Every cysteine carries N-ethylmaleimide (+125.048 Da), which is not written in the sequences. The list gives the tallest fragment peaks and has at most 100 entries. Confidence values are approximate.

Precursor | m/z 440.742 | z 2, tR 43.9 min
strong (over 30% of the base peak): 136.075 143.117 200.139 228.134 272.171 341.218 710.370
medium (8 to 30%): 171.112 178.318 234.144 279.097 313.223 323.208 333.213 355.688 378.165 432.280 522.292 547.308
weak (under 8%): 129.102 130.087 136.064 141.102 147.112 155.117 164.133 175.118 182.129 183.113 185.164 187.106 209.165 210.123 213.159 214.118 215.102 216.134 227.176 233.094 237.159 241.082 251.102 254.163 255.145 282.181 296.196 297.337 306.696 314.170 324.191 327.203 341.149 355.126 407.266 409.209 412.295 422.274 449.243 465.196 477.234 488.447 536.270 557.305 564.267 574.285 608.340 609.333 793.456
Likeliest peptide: GLYDVVSK
Confidence: 99%
Mods: none
Formula: C40H65N9O13
Calculated mass: 879.4702 Da
Backbone bonds with an ion: 6 of 7
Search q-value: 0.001
Observed mass: 879.469 Da
Peak identities:
ion	m/z
y1-H2O	129.102
y1-NH3	130.087
imm(Y)	136.075
a2	143.117
y1	147.112
b2	171.112
int(VS)	187.106
int(DV)	215.102
y2-H2O	216.134
y2	234.144
int(YD-CO)	251.102
int(YD)	279.097
int(DVV)	314.170
y3	333.213
y6(2+)	355.688
int(YDV)	378.165
y4	432.280
int(YDVV)	477.234
y5	547.308
y6	710.370

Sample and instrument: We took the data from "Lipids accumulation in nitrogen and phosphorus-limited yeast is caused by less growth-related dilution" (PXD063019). The study covers Yarrowia lipolytica and Rhodotorula toruloides. The peptides come from proteins digested with trypsin. Fragmentation type: HCD.